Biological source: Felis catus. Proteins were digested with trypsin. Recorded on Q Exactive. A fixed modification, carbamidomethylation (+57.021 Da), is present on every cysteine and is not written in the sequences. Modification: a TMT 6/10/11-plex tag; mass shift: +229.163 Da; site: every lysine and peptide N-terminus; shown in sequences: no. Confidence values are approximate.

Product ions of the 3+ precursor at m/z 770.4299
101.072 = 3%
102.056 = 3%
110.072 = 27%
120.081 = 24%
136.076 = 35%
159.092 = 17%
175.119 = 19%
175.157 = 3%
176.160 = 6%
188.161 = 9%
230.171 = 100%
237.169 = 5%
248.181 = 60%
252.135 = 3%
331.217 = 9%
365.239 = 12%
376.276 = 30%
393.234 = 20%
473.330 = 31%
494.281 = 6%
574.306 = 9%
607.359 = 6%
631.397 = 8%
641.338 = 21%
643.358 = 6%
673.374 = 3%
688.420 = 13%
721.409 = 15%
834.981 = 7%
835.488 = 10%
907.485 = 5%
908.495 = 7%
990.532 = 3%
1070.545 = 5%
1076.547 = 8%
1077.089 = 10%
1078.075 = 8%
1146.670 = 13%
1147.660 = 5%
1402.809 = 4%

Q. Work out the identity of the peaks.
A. y1 = 175.119 | y6 = 641.338 | y10 = 1402.809 | y13++ = 908.495 | b1 = 331.217 | b2 = 494.281 | b3 = 607.359 | b4 = 721.409 | b5 = 907.485 | b6 = 1070.545 | b9++ = 834.981 | immonium Q = 101.072 | immonium Y = 136.076 | immonium W = 159.092 | intact tag = 230.171 | b9++ isotope = 835.488

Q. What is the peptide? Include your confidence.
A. TYLNWYLQKPGQSPR (prob. 99%)

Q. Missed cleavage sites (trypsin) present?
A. Zero.

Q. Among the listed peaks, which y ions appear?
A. y1, y6, y10 and y13.

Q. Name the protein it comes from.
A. Ig kappa chain (A0A291NH22), residues 56 to 70 (other genes whose proteins hold it: 11).